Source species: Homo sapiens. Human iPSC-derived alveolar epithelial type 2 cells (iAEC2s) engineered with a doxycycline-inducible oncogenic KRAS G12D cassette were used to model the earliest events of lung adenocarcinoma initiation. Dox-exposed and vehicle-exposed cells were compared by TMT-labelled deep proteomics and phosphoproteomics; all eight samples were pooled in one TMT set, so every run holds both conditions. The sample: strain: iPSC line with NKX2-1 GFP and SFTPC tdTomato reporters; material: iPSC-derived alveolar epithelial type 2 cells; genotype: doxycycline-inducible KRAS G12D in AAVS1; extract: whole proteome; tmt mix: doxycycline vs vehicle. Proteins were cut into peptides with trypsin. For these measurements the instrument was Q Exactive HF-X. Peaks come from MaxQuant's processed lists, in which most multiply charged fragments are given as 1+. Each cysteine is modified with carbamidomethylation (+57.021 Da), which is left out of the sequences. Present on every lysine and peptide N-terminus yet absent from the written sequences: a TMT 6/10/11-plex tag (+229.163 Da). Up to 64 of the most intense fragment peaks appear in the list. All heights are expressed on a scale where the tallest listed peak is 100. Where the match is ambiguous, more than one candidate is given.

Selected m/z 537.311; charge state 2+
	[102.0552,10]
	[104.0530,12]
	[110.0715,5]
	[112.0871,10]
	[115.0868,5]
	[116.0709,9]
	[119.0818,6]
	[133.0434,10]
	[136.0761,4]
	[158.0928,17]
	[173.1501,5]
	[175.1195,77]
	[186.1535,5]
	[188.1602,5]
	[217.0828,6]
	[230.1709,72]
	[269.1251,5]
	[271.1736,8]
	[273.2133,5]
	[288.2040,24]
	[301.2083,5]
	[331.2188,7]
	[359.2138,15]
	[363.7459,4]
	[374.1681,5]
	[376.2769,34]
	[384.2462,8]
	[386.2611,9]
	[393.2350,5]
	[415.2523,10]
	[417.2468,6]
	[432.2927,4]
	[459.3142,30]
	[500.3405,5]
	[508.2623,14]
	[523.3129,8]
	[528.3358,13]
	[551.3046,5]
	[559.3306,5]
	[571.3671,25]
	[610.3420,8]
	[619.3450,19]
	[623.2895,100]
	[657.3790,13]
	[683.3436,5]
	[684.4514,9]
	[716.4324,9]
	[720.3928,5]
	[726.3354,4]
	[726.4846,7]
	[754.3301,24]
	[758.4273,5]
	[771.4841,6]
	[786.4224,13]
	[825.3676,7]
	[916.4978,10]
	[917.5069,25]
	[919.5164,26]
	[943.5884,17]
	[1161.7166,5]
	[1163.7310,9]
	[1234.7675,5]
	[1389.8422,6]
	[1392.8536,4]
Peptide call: ANLEELR [moderate]; or ANIEELR [very weak]
These differ only by I and L, which have the same mass.
Precursor neutral mass: 1072.607 Da
What each peak is for the first candidate: imm. E (102.0552); imm. R-NH3 (112.0871); y1-NH3 (158.0928); y1 (175.1195); whole tag (230.1709); a1 (273.2133); y2 (288.2040); b1 (301.2083); b2 (415.2523); y3 (417.2468); a3 (500.3405); b3 (528.3358); b4 (657.3790); a5 (758.4273); b5 (786.4224)